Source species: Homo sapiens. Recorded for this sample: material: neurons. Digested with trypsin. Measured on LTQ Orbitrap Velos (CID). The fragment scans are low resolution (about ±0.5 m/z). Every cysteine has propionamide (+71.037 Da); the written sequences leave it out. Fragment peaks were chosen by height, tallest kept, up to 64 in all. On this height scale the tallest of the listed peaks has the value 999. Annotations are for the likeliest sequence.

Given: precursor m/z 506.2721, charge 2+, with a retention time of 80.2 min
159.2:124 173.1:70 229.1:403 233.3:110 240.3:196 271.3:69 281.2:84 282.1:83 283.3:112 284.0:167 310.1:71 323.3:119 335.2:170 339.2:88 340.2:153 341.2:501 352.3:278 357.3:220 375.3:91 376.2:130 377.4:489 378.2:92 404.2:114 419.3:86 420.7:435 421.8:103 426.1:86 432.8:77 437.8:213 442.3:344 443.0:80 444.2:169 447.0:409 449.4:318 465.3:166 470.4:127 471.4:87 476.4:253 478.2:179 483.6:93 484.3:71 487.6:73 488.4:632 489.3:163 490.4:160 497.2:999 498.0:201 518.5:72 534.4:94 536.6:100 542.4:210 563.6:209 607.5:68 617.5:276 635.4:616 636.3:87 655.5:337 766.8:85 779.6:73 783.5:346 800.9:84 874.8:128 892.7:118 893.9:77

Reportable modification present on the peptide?
Nope.

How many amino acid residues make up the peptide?
Peptide length = 10 residues.

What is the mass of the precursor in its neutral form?
The m/z less the proton mass (1.00728), all multiplied by 2, is 1010.530 Da.

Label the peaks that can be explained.
173.1 [a2], 233.3 [y2], 377.4 [y4], 378.2 [y4 isotope], 449.4 [b4], 476.4 [y5], 497.2 [parent-18(2+)], 518.5 [b5-18], 563.6 [y6], 607.5 [a6], 617.5 [b6-18], 635.4 [b6], 636.3 [b6 isotope], 779.6 [b8], 892.7 [b9], 893.9 [b9 isotope]

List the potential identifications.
{"LSFTSVGSIT": 0.98}

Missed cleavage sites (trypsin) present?
No site was missed.

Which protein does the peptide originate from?
Neurofilament light polypeptide (NEFL, P07196), residues 400 to 409.

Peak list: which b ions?
b4, b6, b8 and b9.